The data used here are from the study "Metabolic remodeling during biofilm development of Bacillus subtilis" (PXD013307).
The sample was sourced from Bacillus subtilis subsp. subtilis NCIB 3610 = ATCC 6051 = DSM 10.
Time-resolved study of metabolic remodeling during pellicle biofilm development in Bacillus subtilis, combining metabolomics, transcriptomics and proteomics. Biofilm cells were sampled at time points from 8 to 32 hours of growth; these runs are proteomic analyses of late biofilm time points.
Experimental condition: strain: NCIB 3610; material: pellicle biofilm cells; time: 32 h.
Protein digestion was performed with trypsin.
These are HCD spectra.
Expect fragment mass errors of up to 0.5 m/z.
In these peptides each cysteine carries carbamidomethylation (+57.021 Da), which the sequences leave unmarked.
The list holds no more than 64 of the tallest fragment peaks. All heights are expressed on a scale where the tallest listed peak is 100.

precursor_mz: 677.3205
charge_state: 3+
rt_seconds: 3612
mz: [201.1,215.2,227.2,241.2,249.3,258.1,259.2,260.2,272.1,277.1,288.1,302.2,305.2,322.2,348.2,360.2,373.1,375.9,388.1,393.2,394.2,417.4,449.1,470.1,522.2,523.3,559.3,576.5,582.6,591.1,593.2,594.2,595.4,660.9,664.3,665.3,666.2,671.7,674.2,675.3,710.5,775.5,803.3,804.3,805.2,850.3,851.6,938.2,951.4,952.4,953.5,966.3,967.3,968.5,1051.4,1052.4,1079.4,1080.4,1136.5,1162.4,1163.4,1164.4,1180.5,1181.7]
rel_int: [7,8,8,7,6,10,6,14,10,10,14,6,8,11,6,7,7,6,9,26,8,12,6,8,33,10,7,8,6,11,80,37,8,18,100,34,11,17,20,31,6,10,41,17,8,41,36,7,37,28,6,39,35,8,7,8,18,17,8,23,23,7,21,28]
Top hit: TRDWDEYLTWAAEAFR (0.99)
Modifications: none; Formula: C93H128N24O28; Calculated mass: 2028.9330 Da; Precursor error: +3.3 ppm; Matched intensity: 58%; Bond coverage: 13 of 15; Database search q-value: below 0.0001; Order not fixed by the main ion series: T1-R2, F15-R16
Fragment ions:
664.3 y6
593.2 y5
803.3 b6
850.3 y7
966.3 b7
594.2 y5 13C
951.4 y8
665.3 y6 13C
522.2 y4
952.4 y8 13C
393.2 y3
1162.4 b9-H2O
1180.5 b9
674.2 b5
1079.4 b8
804.3 b6 13C
591.1 b9^2+
322.2 y2
258.1 b2
523.3 y4 13C
394.2 y3 13C
559.3 b4
373.1 b3